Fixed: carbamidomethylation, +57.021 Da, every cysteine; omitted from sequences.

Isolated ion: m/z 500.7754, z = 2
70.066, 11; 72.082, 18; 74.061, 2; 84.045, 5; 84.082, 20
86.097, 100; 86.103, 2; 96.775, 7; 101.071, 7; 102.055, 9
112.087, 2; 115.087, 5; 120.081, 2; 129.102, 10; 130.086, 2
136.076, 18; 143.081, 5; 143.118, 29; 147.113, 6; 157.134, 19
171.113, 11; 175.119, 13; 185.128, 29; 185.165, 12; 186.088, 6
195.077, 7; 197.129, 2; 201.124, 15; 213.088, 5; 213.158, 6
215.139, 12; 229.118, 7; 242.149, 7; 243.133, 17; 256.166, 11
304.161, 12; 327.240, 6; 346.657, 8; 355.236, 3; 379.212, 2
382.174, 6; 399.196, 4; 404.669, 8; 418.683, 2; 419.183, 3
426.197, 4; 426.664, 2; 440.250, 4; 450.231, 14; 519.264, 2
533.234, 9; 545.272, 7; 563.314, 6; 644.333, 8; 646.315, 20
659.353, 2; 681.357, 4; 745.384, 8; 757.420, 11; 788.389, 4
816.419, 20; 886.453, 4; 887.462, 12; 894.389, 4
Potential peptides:
- IAAVLNDER | firm
Mods: none
Molecular formula: C42H73N13O15
Calculated monoisotopic mass: 999.5349 Da
Precursor mass error: +1.3 ppm
Share of listed intensity explained: 59%
Bonds covered: 8 of 8
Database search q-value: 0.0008
Neutral mass: 999.536 Da
Stretches of unproven order: none
Peak labels:
70.066, 11 (?); 72.082, 18 (imm(V)); 74.061, 2 (?); 84.045, 5 (imm(E-H2O)); 84.082, 20 (?)
86.097, 100 (imm(L/I)); 86.103, 2 (?); 96.775, 7 (?); 101.071, 7 (?); 102.055, 9 (imm(E))
112.087, 2 (imm(R-NH3)); 115.087, 5 (AA-CO internal); 120.081, 2 (?); 129.102, 10 (?); 130.086, 2 (?)
136.076, 18 (?); 143.081, 5 (AA internal); 143.118, 29 (AV-CO internal); 147.113, 6 (?); 157.134, 19 (a2)
171.113, 11 (AV internal); 175.119, 13 (y1); 185.128, 29 (b2); 185.165, 12 (VL-CO internal); 186.088, 6 (?)
195.077, 7 (?); 197.129, 2 (?); 201.124, 15 (?); 213.088, 5 (?); 213.158, 6 (VL internal)
215.139, 12 (?); 229.118, 7 (?); 242.149, 7 (AAV internal); 243.133, 17 (?); 256.166, 11 (b3)
304.161, 12 (y2); 327.240, 6 (a4); 346.657, 8 (?); 355.236, 3 (b4); 379.212, 2 (?)
382.174, 6 (?); 399.196, 4 (?); 404.669, 8 (?); 418.683, 2 (?); 419.183, 3 (y3)
426.197, 4 (?); 426.664, 2 (?); 440.250, 4 (?); 450.231, 14 (?); 519.264, 2 (?)
533.234, 9 (y4); 545.272, 7 (?); 563.314, 6 (?); 644.333, 8 (?); 646.315, 20 (y5)
659.353, 2 (?); 681.357, 4 (?); 745.384, 8 (y6); 757.420, 11 (?); 788.389, 4 (?)
816.419, 20 (y7); 886.453, 4 (?); 887.462, 12 (y8); 894.389, 4 (?)

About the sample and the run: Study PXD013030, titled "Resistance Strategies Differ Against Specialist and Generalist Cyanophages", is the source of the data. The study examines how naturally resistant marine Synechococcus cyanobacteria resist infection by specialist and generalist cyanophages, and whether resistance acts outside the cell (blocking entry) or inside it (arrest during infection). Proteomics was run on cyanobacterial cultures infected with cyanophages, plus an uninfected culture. The sample: organism: Synechococcus; treatment: cyanophage infection. Protease: trypsin. Instrument used: Q Exactive. Fragmentation used: HCD.